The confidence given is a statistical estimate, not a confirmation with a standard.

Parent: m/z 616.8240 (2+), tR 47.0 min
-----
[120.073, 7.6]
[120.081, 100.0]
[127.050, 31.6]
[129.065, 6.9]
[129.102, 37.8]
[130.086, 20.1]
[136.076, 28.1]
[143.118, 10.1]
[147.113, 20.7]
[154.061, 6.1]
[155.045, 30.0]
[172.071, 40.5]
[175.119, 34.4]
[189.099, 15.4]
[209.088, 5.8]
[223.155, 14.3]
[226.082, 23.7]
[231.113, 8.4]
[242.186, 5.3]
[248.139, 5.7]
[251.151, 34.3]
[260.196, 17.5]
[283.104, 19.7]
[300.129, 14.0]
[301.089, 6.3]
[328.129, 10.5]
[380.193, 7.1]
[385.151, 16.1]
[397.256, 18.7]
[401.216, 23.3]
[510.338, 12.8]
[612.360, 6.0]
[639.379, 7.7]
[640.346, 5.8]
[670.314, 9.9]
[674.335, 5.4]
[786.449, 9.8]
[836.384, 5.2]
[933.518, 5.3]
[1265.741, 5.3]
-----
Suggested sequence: GNQFFELHLK (prob. 99%)
Mods: none
Molecular formula: C58H85N15O15
Matched intensity: 61%
Backbone bonds with an ion: 8 of 9
Measured neutral mass: 1231.633 Da
Ion assignments: 147.113 y1; 260.196 y2; 397.256 y3; 510.338 y4; 639.379 y5; 786.449 y6; 933.518 y7; 172.071 b2; 300.129 b3; 129.102 y1-H2O; 130.086 y1-NH3; 242.186 y2-H2O; 154.061 b2-H2O; 155.045 b2-NH3; 283.104 b3-NH3; 223.155 internal-LH-CO; 251.151 internal-LH; 380.193 internal-ELH; 120.081 imm. F

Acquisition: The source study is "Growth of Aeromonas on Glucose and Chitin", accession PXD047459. Species listed for the study: Aeromonas bestiarum and Aeromonas rivuli. Cell pellets were lysed with beads and sonication; proteins from cells or supernatant were TCA precipitated, reduced, alkylated and trypsin digested, then HLB desalted. NanoLC C18 with a 240 min gradient on a Q Exactive Plus, DDA top10 HCD, duplicate injections. Sample details: strain: DSM 13956; material: culture supernatant (secretome); medium: M9 minimal medium with amorphous chitin 0.5 g/L. Protease used: trypsin. Fragmentation by HCD.